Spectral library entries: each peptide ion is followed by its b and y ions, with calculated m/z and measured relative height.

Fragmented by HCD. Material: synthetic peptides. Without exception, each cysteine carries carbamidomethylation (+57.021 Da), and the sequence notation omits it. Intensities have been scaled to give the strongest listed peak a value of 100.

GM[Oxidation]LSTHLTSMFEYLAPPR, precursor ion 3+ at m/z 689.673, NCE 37
* 175.119,28 <y1>
* 185.116,6 <y3(2+)>
* 205.064,18 <b2>
* 272.172,11 <y2>
* 369.224,87 <y3>
* 423.229,6 <y7(2+)>
* 440.262,100 <y4>
* 553.346,47 <y5>
* 643.287,5 <b6>
* 716.409,49 <y6>
* 756.371,7 <b7>
* 845.452,15 <y7>
* 944.451,9 <b9>
* 992.520,9 <y8>
* 1075.491,9 <b10>
* 1222.559,6 <b11>
* 1351.602,7 <b12>

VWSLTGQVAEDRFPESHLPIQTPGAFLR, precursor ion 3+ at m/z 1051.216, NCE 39
* 175.119,28 <y1>
* 286.155,40 <b2>
* 288.203,3 <y2>
* 373.187,32 <b3>
* 435.271,3 <y3>
* 486.271,8 <b4>
* 506.309,2 <y4>
* 563.330,2 <y5>
* 660.383,35 <y6>
* 761.430,12 <y7>
* 772.399,3 <b7>
* 871.467,4 <b8>
* 889.489,17 <y8>
* 970.469,3 <b17(2+)>
* 983.536,14 <y17(2+)>
* 1002.573,8 <y9>
* 1041.050,6 <y18(2+)>
* 1099.626,100 <y10>
* 1141.090,4 <y20(2+)>
* 1190.624,6 <y21(2+)>
* 1212.710,11 <y11>
* 1246.632,3 <b22(2+)>
* 1283.164,9 <y23(2+)>
* 1333.688,7 <y24(2+)>
* 1349.769,4 <y12>
* 1390.230,4 <y25(2+)>
* 1433.746,9 <y26(2+)>
* 1436.801,6 <y13>
* 1662.896,7 <y15>

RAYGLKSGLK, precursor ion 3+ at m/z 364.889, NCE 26
* 147.113,52 <y1>
* 196.108,1 <b3(2+)>
* 202.629,2 <y4(2+)>
* 224.619,1 <b4(2+)>
* 228.146,11 <b2>
* 260.197,8 <y2>
* 266.676,14 <y5(2+)>
* 281.161,1 <b5(2+)>
* 317.218,14 <y3>
* 323.218,5 <y6(2+)>
* 345.208,7 <b6(2+)>
* 351.729,4 <y7(2+)>
* 388.724,14 <b7(2+)>
* 391.209,14 <b3>
* 404.250,100 <y4>
* 417.235,32 <b8(2+)>
* 433.261,1 <y8(2+)>
* 448.230,97 <b4>
* 468.779,1 <y9(2+)>
* 473.777,15 <b9(2+)>
* 532.345,34 <y5>
* 561.314,77 <b5>
* 645.429,2 <y6>
* 689.409,15 <b6>
* 702.451,3 <y7>
* 776.441,1 <b7>
* 833.463,3 <b8>
* 865.514,1 <y8>
* 936.551,1 <y9>